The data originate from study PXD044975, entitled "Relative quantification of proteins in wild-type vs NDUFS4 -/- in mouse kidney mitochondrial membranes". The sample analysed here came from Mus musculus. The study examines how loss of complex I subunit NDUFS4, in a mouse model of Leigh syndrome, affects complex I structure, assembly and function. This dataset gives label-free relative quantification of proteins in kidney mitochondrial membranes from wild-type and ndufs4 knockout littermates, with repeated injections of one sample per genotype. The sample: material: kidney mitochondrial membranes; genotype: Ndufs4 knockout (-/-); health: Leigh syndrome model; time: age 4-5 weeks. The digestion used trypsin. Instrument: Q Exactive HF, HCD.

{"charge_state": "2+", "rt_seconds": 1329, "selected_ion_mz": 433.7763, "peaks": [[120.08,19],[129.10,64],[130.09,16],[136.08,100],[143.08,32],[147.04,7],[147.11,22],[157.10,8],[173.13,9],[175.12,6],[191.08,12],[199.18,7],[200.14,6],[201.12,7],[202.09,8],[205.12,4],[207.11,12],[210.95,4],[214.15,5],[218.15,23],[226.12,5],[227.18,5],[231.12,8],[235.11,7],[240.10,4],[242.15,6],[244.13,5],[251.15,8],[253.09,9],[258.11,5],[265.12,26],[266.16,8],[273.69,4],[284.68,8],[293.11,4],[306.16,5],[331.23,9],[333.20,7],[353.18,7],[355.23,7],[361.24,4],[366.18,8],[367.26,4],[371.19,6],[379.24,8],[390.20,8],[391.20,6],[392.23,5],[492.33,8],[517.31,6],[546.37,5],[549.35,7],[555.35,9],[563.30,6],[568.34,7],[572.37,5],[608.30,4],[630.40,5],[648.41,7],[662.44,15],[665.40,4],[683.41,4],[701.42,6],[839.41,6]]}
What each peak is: y2 +VS 205.12; b2 +KH 266.16; b3 +L 379.24; b4 +I 492.33; b6 +IG 662.44; y3-H2O 244.13; b3-H2O 361.24
Match: KHLIIGVS
Match confidence: 50%